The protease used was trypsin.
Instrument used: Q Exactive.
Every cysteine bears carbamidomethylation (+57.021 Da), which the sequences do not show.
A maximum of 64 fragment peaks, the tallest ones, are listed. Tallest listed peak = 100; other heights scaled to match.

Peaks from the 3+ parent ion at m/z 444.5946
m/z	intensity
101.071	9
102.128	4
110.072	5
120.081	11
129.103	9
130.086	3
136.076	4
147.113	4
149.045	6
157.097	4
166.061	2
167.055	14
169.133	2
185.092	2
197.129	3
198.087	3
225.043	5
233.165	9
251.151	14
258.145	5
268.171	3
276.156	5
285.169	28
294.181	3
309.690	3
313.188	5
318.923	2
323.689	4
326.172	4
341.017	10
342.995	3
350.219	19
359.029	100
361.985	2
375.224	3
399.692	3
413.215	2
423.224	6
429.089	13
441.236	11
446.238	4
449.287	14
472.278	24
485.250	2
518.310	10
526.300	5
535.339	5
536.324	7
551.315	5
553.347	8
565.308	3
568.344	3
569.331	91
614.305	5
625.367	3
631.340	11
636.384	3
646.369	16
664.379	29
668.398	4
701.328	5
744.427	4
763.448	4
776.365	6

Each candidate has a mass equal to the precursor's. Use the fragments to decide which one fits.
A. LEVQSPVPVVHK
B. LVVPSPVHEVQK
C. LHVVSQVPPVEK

C, i.e. LHVVSQVPPVEK.

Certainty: high, 99%
Fragment matches:
imm. Q: 101.071
imm. H: 110.072
y1-H2O: 129.103
y1-NH3: 130.086
y1: 147.113
internal-VP-CO: 169.133
internal-VP: 197.129
b2: 251.151
y2-H2O: 258.145
y2: 276.156
y5++: 285.169
internal-VPP: 294.181
b6-H2O++: 323.689
internal-PVE: 326.172
b3: 350.219
y3: 375.224
internal-PPVE: 423.224
b4: 449.287
y4: 472.278
b5-H2O: 518.310
b5: 536.324
y5-H2O: 551.315
y5: 569.331
a6: 636.384
b6-H2O: 646.369
b6: 664.379
y6: 668.398
b7: 763.448